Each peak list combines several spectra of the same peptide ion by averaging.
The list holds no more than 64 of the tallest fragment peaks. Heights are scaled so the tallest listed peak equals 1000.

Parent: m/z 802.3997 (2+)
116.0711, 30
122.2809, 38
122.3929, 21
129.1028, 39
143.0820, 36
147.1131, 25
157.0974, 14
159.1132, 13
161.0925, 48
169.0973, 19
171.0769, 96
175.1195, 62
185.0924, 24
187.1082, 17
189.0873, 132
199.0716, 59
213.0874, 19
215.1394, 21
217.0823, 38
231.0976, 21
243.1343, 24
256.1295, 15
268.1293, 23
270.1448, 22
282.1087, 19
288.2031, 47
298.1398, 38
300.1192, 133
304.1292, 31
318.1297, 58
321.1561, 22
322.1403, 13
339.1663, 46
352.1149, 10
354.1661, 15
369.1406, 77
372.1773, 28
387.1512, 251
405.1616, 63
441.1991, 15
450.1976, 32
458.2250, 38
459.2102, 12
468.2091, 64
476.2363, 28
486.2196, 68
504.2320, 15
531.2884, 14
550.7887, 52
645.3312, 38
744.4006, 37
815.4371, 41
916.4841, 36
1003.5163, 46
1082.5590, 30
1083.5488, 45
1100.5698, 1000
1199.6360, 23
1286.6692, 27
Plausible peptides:
1. STESVPSTAVNNELR (confidence 99%)
Elemental formula: C65H110N20O27
Assigned peaks:
157.10,internal PS-CO
159.11,internal SV-CO
161.09,a2
169.10,internal SV-H2O
171.08,b2-H2O
175.12,y1
185.09,internal PS
187.11,internal SV
189.09,b2
199.07,internal ES-H2O
213.09,internal TE-H2O
215.14,internal EL-CO
217.08,internal ES
231.10,internal TE
243.13,internal EL
288.20,y2
300.12,b3-H2O
318.13,b3
387.15,b4-H2O
405.16,b4
476.24,a5
486.22,b5-H2O
504.23,b5
531.29,y4
550.79,y10 2+
645.33,y5
744.40,y6
815.44,y7
916.48,y8
1003.52,y9
1082.56,y10-H2O
1083.55,y10-NH3
1100.57,y10
1199.64,y11
1286.67,y12

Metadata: The sample comes from Escherichia coli. Fragmentation mode: HCD.